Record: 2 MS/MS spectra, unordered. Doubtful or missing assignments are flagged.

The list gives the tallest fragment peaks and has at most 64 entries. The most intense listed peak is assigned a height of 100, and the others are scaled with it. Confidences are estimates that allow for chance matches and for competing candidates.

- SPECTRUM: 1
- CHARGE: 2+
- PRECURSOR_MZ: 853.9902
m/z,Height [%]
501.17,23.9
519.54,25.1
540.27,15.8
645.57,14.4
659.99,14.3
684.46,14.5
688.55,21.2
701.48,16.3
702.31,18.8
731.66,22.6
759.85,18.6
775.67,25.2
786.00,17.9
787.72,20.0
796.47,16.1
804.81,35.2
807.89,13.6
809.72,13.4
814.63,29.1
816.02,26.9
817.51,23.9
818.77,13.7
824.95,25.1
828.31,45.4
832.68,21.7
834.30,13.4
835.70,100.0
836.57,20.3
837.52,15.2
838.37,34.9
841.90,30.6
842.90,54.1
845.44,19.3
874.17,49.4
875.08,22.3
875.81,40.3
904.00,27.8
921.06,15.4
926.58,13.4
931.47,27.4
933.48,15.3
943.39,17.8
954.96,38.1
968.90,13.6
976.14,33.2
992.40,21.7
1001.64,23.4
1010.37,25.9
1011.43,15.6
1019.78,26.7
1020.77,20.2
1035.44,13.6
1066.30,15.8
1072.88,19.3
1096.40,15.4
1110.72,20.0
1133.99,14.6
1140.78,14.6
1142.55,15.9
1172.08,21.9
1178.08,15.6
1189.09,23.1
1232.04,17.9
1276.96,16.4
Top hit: GAFTVVLSGGSLVSALTK
Conf.: high
Assignments: y5 (519.54), y7 (731.66), y8 (818.77), y9 (875.81), y11 (1019.78), y13 (1232.04), b7 (688.55), b8 (775.67), b9 (832.68), b9-H2O (814.63), parent-H2O^2 (845.44), y11 13C (1020.77)

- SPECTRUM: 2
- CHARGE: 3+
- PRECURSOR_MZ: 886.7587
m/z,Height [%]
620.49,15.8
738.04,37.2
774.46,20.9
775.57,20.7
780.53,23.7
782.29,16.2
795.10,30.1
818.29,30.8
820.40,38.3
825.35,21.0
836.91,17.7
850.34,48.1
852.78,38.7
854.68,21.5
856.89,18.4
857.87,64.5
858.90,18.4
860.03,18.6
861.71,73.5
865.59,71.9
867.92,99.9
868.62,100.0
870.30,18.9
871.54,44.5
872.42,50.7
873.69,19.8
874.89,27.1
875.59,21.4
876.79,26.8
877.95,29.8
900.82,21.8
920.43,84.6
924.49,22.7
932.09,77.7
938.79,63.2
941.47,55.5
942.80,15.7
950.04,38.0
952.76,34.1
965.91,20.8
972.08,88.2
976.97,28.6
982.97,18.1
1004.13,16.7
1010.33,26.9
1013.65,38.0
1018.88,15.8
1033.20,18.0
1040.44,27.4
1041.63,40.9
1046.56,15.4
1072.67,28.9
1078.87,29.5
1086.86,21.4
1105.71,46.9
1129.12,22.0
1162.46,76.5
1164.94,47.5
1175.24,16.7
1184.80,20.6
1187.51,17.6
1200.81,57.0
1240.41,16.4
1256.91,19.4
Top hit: YINDAGYEGGFEQQDVDELLAAIK
Conf.: moderate
Assignments: y8 (872.42), y19^2 (1041.63), b10 (1040.44), b11 (1187.51), b19^2 (1072.67), b20^2 (1129.12), b21^2 (1164.94), b23^2 (1256.91)

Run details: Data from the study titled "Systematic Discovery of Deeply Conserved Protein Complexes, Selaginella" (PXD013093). Species sampled: Selaginella moellendorffii. Sample details: run type: fraction series; material: green tissue; extract: native protein extract, size exclusion chromatography; fraction: SEC fraction 40. The digestion used trypsin. MS used: Orbitrap Fusion Lumos. MS2 resolution: low (0.5 m/z tolerance).